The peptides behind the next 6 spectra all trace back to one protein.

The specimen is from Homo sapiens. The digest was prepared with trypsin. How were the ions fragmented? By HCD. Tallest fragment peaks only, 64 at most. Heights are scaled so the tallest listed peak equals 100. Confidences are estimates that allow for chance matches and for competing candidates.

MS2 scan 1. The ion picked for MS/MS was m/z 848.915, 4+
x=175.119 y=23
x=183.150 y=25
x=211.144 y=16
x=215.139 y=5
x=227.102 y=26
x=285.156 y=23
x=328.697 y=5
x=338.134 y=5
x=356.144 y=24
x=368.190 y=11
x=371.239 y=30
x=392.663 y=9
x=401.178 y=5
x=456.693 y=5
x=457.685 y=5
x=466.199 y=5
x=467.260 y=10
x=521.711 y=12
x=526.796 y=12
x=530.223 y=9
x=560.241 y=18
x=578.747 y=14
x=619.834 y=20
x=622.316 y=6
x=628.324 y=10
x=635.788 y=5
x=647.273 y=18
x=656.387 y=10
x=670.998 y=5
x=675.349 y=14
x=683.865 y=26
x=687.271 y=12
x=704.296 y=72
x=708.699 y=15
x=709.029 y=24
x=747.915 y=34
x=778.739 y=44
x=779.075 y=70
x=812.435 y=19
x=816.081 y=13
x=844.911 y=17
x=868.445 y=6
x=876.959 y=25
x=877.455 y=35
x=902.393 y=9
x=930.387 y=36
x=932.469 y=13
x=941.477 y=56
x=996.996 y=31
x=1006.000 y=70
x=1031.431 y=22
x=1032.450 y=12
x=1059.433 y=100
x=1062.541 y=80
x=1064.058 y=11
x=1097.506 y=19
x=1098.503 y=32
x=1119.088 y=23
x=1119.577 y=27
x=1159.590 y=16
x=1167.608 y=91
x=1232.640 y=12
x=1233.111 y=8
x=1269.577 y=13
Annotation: 175.119 [y(1)], 371.239 [y(3)], 656.387 [y(5)], 328.697 [y(5)^2+], 526.796 [y(9)^2+], 619.834 [y(10)^2+], 683.865 [y(11)^2+], 747.915 [y(12)^2+], 812.435 [y(13)^2+], 876.959 [y(14)^2+], 941.477 [y(15)^2+], 1006.000 [y(16)^2+], 670.998 [y(16)^3+], 1062.541 [y(17)^2+], 708.699 [y(17)^3+], 1119.088 [y(18)^2+], 1167.608 [y(19)^2+], 778.739 [y(19)^3+], 560.241 [b(5)], 647.273 [b(6)], 704.296 [b(7)], 401.178 [b(8)^2+], 930.387 [b(9)], 1059.433 [b(10)], 530.223 [b(10)^2+], 578.747 [b(11)^2+], 1269.577 [b(12)], 675.349 [y(11)-NH3^2+], 868.445 [y(14)-NH3^2+], 932.469 [y(15)-H2O^2+], 996.996 [y(16)-H2O^2+], 687.271 [b(7)-NH3], 392.663 [b(8)-NH3^2+], 456.693 [b(9)-H2O^2+], 521.711 [b(10)-NH3^2+], 902.393 [a(9)], 183.150 [PL-CO internal], 211.144 [PL internal], 227.102 [PE internal], 338.134 [PEE-H2O internal], 356.144 [PEE internal], 709.029 [y(17)^3+ 13C], 779.075 [y(19)^3+ 13C], 877.455 [y(14)^2+ 13C]
Assignment: SRDSNSGPEEPLLEEEEKQWGPLEREPVR (secure, 99%)

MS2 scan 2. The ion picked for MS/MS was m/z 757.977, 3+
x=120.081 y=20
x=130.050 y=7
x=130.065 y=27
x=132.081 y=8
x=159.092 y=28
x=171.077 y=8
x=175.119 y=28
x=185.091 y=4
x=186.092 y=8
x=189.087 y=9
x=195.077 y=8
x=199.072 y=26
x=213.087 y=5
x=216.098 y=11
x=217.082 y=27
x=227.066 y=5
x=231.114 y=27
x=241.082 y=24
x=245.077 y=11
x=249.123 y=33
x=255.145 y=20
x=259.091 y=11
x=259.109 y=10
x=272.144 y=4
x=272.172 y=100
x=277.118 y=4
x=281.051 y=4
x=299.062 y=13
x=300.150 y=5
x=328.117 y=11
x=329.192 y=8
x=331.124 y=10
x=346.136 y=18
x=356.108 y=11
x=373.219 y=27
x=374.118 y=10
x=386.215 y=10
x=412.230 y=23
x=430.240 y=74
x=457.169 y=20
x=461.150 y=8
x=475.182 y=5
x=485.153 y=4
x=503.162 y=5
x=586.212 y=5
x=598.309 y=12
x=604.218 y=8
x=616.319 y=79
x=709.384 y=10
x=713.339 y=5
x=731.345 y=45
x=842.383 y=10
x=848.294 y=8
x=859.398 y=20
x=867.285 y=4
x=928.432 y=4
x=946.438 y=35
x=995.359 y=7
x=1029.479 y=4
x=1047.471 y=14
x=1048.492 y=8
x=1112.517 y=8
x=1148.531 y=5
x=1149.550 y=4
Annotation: 175.119 [y(1)], 272.172 [y(2)], 373.219 [y(3)], 430.240 [y(4)], 616.319 [y(5)], 731.345 [y(6)], 859.398 [y(7)], 946.438 [y(8)], 1148.531 [y(10)], 277.118 [b(2)], 255.145 [y(2)-NH3], 412.230 [y(4)-H2O], 598.309 [y(5)-H2O], 300.150 [y(5)-NH3^2+], 713.339 [y(6)-H2O], 842.383 [y(7)-NH3], 928.432 [y(8)-H2O], 1029.479 [y(9)-H2O], 259.109 [b(2)-H2O], 346.136 [b(3)-H2O], 475.182 [b(4)-H2O], 604.218 [b(5)-H2O], 848.294 [b(7)-H2O], 249.123 [a(2)], 171.077 [TS-H2O internal], 189.087 [TS internal], 199.072 [SE-H2O internal], 216.098 [SQ internal], 217.082 [SE internal], 227.066 [ED-H2O internal], 241.082 [EE-H2O internal], 245.077 [ED internal], 259.091 [EE internal], 331.124 [SQD internal], 356.108 [EED-H2O internal], 374.118 [EED internal], 461.150 [SEED internal], 503.162 [EEDE internal], 120.081 [F immonium], 159.092 [W immonium]
Assignment: EFSEEDEEETTSQDWGTPR (secure, 99%)

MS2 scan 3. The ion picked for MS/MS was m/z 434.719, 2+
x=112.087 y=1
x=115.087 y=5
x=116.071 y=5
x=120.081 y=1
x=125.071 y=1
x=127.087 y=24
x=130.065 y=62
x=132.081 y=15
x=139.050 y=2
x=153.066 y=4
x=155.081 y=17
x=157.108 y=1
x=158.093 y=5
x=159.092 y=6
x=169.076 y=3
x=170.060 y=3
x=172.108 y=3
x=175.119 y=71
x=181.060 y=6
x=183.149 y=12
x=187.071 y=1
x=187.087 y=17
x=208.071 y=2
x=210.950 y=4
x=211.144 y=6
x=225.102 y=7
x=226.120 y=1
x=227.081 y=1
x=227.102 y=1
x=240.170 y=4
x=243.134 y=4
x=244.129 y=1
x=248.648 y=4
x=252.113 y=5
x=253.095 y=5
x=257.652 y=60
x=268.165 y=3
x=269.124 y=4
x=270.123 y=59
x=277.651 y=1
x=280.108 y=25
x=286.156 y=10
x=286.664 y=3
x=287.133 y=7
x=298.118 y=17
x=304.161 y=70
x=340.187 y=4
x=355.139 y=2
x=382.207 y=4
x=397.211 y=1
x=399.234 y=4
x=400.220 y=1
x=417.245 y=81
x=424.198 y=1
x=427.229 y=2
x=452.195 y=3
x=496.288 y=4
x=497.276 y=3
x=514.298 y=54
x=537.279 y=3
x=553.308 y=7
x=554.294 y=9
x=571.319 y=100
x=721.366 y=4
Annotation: 175.119 [y(1)], 304.161 [y(2)], 417.245 [y(3)], 514.298 [y(4)], 257.652 [y(4)^2+], 571.319 [y(5)], 298.118 [b(2)], 355.139 [b(3)], 452.195 [b(4)], 157.108 [y(1)-H2O], 158.093 [y(1)-NH3], 287.133 [y(2)-NH3], 399.234 [y(3)-H2O], 400.220 [y(3)-NH3], 496.288 [y(4)-H2O], 497.276 [y(4)-NH3], 248.648 [y(4)-H2O^2+], 553.308 [y(5)-H2O], 554.294 [y(5)-NH3], 277.651 [y(5)-NH3^2+], 280.108 [b(2)-H2O], 270.123 [a(2)], 424.198 [a(4)], 127.087 [GP-CO internal], 155.081 [GP internal], 183.149 [PL-CO internal], 211.144 [PL internal], 243.134 [LE internal], 268.165 [GPL internal], 340.187 [PLE internal], 397.211 [GPLE internal], 112.087 [R-NH3 immonium], 159.092 [W immonium]
Assignment: [Gln->pyro-Glu]-QWGPLER (secure, 99%)

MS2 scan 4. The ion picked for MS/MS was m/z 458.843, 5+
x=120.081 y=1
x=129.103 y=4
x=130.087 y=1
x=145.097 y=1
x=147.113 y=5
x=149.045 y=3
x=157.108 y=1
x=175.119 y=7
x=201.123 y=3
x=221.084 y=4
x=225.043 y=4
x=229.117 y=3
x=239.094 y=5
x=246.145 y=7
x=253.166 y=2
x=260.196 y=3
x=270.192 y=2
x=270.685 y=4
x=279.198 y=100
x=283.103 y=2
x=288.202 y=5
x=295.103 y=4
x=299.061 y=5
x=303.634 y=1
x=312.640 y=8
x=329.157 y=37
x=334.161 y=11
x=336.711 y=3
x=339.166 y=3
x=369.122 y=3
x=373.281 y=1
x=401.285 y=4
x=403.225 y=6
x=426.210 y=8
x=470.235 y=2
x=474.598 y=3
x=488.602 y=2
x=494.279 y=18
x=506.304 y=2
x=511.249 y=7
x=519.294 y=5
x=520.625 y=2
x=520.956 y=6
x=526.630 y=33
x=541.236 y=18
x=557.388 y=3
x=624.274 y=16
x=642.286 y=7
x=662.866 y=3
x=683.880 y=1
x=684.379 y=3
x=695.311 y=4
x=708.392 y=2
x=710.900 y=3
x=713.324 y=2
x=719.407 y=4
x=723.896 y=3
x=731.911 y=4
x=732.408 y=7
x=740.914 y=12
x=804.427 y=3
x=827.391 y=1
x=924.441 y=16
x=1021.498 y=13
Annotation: 175.119 [y(1)], 288.202 [y(2)], 557.388 [y(4)], 279.198 [y(4)^2+], 336.711 [y(5)^2+], 506.304 [y(8)^2+], 740.914 [y(12)^2+], 494.279 [y(12)^3+], 526.630 [y(13)^3+], 329.157 [b(3)], 426.210 [b(4)], 541.236 [b(5)], 642.286 [b(6)], 713.324 [b(7)], 157.108 [y(1)-H2O], 270.192 [y(2)-H2O], 270.685 [y(4)-NH3^2+], 683.880 [y(11)-NH3^2+], 731.911 [y(12)-H2O^2+], 732.408 [y(12)-NH3^2+], 624.274 [b(6)-H2O], 312.640 [b(6)-H2O^2+], 695.311 [b(7)-H2O], 201.123 [DL-CO internal], 229.117 [DL internal], 470.235 [PSER internal]
Assignment: RGDPDTAPPSERPLEDLRLR (secure, 99%)

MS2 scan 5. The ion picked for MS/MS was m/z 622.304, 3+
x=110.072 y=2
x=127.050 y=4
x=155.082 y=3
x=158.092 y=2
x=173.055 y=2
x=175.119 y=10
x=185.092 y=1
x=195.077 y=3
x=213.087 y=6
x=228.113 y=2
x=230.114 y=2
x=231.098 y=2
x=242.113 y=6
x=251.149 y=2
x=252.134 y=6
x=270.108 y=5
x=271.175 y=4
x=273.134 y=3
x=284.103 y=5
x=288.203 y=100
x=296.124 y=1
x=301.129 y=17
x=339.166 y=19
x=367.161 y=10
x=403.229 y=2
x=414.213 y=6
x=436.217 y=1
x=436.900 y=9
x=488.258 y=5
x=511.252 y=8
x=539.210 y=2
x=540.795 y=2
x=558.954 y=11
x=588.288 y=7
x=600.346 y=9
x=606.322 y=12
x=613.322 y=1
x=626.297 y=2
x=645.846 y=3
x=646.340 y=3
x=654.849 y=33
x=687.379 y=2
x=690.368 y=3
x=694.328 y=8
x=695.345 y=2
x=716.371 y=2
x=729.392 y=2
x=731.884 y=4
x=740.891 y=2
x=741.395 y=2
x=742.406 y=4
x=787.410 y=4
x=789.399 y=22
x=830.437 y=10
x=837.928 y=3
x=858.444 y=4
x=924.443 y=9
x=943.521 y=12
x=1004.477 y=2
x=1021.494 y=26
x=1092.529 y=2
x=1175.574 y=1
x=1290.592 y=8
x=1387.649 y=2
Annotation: 175.119 [y(1)], 288.203 [y(2)], 403.229 [y(3)], 742.406 [y(6)], 606.322 [y(10)^2+], 654.849 [y(11)^2+], 690.368 [y(12)^2+], 740.891 [y(13)^2+], 173.055 [b(2)], 270.108 [b(3)], 158.092 [y(1)-NH3], 271.175 [y(2)-NH3], 645.846 [y(11)-H2O^2+], 646.340 [y(11)-NH3^2+], 731.884 [y(13)-H2O^2+], 789.399 [y(14)-H2O^2+], 837.928 [y(15)-H2O^2+], 539.210 [b(6)-H2O], 242.113 [a(3)], 185.092 [PS internal], 213.087 [DP internal], 741.395 [y(13)^2+ 13C]
Assignment: GDPDTAPPSERPLEDLR (secure, 99%)

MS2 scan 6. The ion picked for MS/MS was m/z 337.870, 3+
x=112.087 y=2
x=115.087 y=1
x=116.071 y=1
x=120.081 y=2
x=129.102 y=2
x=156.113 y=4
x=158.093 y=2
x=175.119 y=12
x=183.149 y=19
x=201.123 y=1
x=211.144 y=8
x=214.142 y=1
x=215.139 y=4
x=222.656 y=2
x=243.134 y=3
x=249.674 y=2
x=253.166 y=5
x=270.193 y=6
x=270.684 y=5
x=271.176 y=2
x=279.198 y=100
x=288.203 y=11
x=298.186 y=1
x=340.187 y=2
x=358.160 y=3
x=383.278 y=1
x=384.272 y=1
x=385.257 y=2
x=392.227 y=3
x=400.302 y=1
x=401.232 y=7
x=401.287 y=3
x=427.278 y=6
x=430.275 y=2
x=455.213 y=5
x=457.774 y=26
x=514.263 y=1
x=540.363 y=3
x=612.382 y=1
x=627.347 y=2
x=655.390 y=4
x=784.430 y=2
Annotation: 175.119 [y(1)], 288.203 [y(2)], 222.656 [y(3)^2+], 279.198 [y(4)^2+], 401.232 [y(6)^2+], 457.774 [y(7)^2+], 211.144 [b(2)], 340.187 [b(3)], 455.213 [b(4)], 158.093 [y(1)-NH3], 270.193 [y(2)-H2O], 271.176 [y(2)-NH3], 427.278 [y(3)-NH3], 214.142 [y(3)-NH3^2+], 540.363 [y(4)-NH3], 270.684 [y(4)-NH3^2+], 655.390 [y(5)-NH3], 784.430 [y(6)-NH3], 392.227 [y(6)-H2O^2+], 183.149 [a(2)], 215.139 [LE-CO internal], 243.134 [LE internal], 358.160 [LED internal], 383.278 [LRL internal], 514.263 [EDLR internal], 112.087 [R-NH3 immonium]
Assignment: PLEDLRLR (secure, 99%)

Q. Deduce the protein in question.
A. Reticulon-2 (RTN2, O75298).

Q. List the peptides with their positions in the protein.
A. EFSEEDEEETTSQDWGTPR (42-60), RGDPDTAPPSERPLEDLRLR (124-143), GDPDTAPPSERPLEDLR (125-141), PLEDLRLR (136-143), SRDSNSGPEEPLLEEEEKQWGPLEREPVR (224-252), QWGPLER (242-248).

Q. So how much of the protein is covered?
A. 68 out of 545 residues (12%).